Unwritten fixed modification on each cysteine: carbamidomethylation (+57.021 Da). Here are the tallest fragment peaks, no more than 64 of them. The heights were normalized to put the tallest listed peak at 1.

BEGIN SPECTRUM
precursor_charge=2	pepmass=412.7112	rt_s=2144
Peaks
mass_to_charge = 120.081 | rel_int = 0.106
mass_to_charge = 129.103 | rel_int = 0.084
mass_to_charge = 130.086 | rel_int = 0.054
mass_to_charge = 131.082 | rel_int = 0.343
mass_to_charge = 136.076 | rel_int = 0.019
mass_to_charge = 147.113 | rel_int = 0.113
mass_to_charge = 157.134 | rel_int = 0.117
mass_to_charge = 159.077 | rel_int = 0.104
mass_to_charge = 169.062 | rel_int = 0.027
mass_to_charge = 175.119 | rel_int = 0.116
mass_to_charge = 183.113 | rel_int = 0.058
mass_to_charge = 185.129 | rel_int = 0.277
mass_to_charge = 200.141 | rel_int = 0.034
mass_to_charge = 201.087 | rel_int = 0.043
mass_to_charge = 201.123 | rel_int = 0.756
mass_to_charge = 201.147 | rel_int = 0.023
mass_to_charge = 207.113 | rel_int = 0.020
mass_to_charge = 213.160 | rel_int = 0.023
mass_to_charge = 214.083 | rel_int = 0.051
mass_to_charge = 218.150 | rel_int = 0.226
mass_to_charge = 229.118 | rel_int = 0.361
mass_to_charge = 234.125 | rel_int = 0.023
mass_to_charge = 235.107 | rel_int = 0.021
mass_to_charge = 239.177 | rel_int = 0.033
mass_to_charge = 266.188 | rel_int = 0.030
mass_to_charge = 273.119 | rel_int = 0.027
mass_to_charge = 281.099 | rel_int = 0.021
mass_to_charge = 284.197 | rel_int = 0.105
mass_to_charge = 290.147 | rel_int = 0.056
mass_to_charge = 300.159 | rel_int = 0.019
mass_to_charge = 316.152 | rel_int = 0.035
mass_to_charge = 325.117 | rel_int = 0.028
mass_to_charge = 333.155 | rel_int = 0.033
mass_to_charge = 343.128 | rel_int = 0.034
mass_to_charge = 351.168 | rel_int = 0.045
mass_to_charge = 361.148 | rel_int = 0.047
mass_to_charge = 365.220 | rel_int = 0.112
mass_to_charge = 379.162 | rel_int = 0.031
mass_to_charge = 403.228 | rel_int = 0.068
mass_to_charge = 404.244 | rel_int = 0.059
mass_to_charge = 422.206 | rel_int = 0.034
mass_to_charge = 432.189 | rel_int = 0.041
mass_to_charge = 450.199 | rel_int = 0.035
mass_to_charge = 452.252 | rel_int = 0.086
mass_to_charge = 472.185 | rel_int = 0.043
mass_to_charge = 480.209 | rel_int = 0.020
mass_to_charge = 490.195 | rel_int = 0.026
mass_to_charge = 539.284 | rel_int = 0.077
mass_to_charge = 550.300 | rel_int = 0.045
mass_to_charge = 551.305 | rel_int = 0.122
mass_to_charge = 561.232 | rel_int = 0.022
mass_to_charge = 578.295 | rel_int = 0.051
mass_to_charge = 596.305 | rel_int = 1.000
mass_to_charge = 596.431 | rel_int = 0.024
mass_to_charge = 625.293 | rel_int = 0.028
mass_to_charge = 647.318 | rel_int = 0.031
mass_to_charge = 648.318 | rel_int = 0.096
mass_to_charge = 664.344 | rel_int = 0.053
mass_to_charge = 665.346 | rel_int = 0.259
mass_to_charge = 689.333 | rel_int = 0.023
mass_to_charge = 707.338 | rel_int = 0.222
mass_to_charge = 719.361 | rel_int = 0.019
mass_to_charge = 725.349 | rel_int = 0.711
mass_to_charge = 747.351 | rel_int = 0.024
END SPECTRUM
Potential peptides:
* VEGSSFAK	very strong, 99%
Elemental formula: C36H57N9O13
Calculated mass: 823.4076 Da
Explained intensity: 60%
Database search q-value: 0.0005
From protein: Glucoamylase (glaA, P36914)
Position in protein: 223-230
Taxon: Aspergillus oryzae
Observed mass: 823.408 Da
Termini: one end was not made by the enzyme
Order not fixed by the main ion series: none
Matched peaks:
y1 +K: 147.113
y2 +A: 218.150
y3 +F: 365.220
y4 +S: 452.252
y5 +S: 539.284
y6 +G: 596.305
y7 +E: 725.349
b2 +VE: 229.118
y1-H2O: 129.103
y1-NH3: 130.086
y2-H2O: 200.141
y6-H2O: 578.295
y6-NH3^2+: 290.147
y7-H2O: 707.338
a2: 201.123
internal SF-CO: 207.113
internal SF: 235.107
internal GSSF: 379.162
imm F: 120.081

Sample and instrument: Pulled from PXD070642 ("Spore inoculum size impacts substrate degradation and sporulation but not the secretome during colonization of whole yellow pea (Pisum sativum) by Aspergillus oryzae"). The study covers Lathyrus oleraceus and Aspergillus oryzae RIB40. Sample conditions: material: aqueous extract of colonized pea; time: 7 days; medium: whole yellow pea (solid-state fermentation). The peptides come from proteins digested with trypsin. Mass spectrometer: Orbitrap Exploris 480.